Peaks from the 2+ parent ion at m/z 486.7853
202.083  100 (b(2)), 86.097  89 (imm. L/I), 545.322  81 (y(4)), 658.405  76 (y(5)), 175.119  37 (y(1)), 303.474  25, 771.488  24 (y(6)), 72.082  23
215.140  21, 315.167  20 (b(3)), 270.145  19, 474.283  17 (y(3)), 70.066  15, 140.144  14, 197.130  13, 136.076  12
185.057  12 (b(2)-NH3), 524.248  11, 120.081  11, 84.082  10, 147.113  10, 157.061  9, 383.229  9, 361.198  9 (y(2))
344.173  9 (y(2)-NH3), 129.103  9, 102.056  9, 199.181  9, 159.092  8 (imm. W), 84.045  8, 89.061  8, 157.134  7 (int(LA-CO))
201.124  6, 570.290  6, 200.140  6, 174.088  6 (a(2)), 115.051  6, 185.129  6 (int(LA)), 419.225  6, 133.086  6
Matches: {"SNILALWR": "almost certain, 99%"}
Modified residues: none
Elemental formula: C45H73N13O11
Theoretical neutral mass: 971.5553 Da
Share of listed intensity explained: 64%
Bond coverage: 6 of 7
Protein: Glycine--tRNA ligase (GlyRS, Q9VUK8)
Protein positions: 191-198
Observed mass: 971.556 Da

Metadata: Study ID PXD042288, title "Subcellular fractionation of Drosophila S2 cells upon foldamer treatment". The biological source of the sample is Drosophila melanogaster. Recorded for this sample: material: cultured cells; medium: Schneider's Drosophila medium; time: 48 h. The peptides result from digestion with trypsin. Fragmentation was carried out by HCD, with Q Exactive HF as the instrument.